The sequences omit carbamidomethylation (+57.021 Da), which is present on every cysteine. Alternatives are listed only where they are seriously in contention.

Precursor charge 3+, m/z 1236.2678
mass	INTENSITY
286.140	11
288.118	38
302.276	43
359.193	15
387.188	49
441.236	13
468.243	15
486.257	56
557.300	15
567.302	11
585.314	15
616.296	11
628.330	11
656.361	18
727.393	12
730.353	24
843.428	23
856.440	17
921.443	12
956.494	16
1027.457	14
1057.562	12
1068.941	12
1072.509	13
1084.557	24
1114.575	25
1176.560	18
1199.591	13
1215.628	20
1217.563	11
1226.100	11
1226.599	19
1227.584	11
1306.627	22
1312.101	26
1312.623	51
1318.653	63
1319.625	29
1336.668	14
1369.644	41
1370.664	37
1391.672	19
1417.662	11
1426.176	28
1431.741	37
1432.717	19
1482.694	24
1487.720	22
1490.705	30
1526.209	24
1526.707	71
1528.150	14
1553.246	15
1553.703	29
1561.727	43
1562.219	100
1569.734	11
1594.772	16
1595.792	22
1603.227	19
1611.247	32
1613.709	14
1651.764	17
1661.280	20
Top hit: TGEVVVAAELDGDVTSAELTVNHAEDSAVLEVCHR(+14.02), probability 90%
Modified residues: methylation on R35
Chemical formula: C155H252N44O59S
Theoretical neutral mass: 3705.7792 Da
Precursor error: +0.6 ppm
Intensity explained: 49%
Bond coverage: 14 of 34
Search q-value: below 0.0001
Species: Ectocarpus siliculosus
Neutral mass: 3705.782 Da
Identified fragments:
  286.140 int. GEV
  288.118 b3
  359.193 a4
  387.188 b4
  468.243 b5-H2O
  486.257 b5
  585.314 b6
  656.361 b7
  727.393 b8
  856.440 b9
  1084.557 b11
  1176.560 y21++
  1199.591 y10
  1217.563 y22-NH3++
  1226.100 y22++
  1226.599 y22++ iso1
  1312.101 b26++
  1369.644 y25++
  1417.662 y26-NH3++
  1426.176 y26++
  1490.705 y27++
  1526.209 y28++
  1526.707 y28++ iso1
  1553.246 b31-NH3++
  1561.727 b31++
  1562.219 b31++ iso1
  1611.247 y30++

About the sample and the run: Material from Ectocarpus siliculosus was analysed. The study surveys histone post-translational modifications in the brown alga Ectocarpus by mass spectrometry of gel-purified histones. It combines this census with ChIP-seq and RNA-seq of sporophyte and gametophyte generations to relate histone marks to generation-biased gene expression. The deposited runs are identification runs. Recorded for this sample: strain: Ec32; material: histones from isolated nuclei; extract: acid-extracted histones, SDS-PAGE gel band, protease digest. Digestion was done with trypsin. Instrument used: Q Exactive HF-X. Fragmentation used: HCD.